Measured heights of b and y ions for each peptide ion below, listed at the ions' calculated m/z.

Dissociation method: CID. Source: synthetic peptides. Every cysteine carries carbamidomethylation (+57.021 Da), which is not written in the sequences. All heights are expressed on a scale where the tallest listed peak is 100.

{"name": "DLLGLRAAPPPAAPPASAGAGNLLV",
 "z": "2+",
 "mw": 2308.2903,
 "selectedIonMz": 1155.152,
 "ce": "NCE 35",
 "mz": [643.3774,668.4090,714.4145,739.4461,801.4465,810.4832,897.9967,899.5021,907.5359,926.5074,969.5364,983.5289,984.5549,1004.5887,1040.0709,1041.0969,1066.5891,1096.6129,1097.6389,1101.6415,1137.6262,1172.6786,1243.7157,1305.7162,1340.7686,1402.7689,1499.8217,1508.8584,1570.8588,1595.8904,1641.8959,1666.9275,1723.9490,1794.9861,1797.9969],
 "intensity": [2,4,1,6,2,85,2,1,9,1,2,3,5,2,26,4,92,40,6,1,12,13,100,2,3,8,81,5,3,3,2,5,1,2,1],
 "label": ["y7+","b6+","y8+","b7+","y9+","b8+","b20++","y20++","b9+","b21++","y11+","b22++","y22++","b10+","b23++","y23++","y12+","b24++","y24++","b11+","y13+","b12+","b13+","y15+","b14+","y16+","y17+","b16+","y18+","b17+","y19+","b18+","b19+","b20+","y20+"]}

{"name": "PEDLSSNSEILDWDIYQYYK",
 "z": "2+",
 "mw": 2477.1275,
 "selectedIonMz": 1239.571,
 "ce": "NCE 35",
 "mz": [455.2137,473.2395,542.2457,601.2980,629.2777,703.8350,743.3206,760.3770,764.3614,830.3527,877.4454,925.4358,959.3953,968.9518,992.4724,1012.4678,1069.0099,1072.4794,1126.5233,1178.5516,1185.5634,1191.0447,1293.5786,1300.5903,1406.6627,1486.6697,1519.7467,1601.6965,1648.7893,1714.7806,1735.8214,1849.8643,1877.8440,1936.8964],
 "intensity": [8,10,5,14,3,1,8,3,45,8,36,3,21,2,57,4,9,27,7,95,31,6,96,53,100,23,49,26,23,14,23,14,8,14],
 "label": ["b4+","y3+","b5+","y4+","b6+","y10++","b7+","y11++","y5+","b8+","y6+","y14++","b9+","y15++","y7+","y16++","y17++","b10+","y18++","y8+","b11+","y19++","y9+","b12+","y10+","b13+","y11+","b14+","y12+","b15+","y13+","y14+","b16+","y15+"]}